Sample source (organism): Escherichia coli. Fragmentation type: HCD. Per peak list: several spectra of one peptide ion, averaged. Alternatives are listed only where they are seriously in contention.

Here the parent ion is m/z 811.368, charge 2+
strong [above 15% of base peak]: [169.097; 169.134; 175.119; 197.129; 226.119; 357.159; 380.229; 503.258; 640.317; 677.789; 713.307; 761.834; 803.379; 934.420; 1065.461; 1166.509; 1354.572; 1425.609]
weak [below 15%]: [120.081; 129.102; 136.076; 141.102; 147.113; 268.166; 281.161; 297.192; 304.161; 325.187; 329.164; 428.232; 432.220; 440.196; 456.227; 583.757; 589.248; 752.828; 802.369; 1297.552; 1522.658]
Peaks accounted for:
y1 +R: 175.119
y2 +E: 304.161
y3 +Q: 432.220
y4 +A: 503.258
y5 +H: 640.317
y6 +Y: 803.379
y7 +M: 934.420
y8 +M: 1065.461
y9 +T: 1166.509
y9(2+): 583.757
y10 +M: 1297.552
y11 +G: 1354.572
y11(2+): 677.789
y12 +A: 1425.609
y12(2+): 713.307
y13 +P: 1522.658
y13(2+): 761.834
b2 +VP: 197.129
b3 +A: 268.166
b4 +G: 325.187
b5 +M: 456.227
y13-H2O(2+): 752.828
a2: 169.134
a4: 297.192
a5: 428.232
p-H2O(2+): 802.369
internal PA-CO: 141.102
internal PA: 169.097
internal PAG: 226.119
internal PAGM: 357.159
internal PAGMTM: 589.248
Imm-Y: 136.076
Likeliest peptide: VPAGMTMMYHAQER, probability 99%
Mods: none
Chemical formula: C68H108N20O20S3
Monoisotopic mass: 1620.7211 Da
Intensity explained: 92%
Cleavages seen: 13 of 13
From protein: Respiratory nitrate reductase 1 alpha chain (narG, P09152)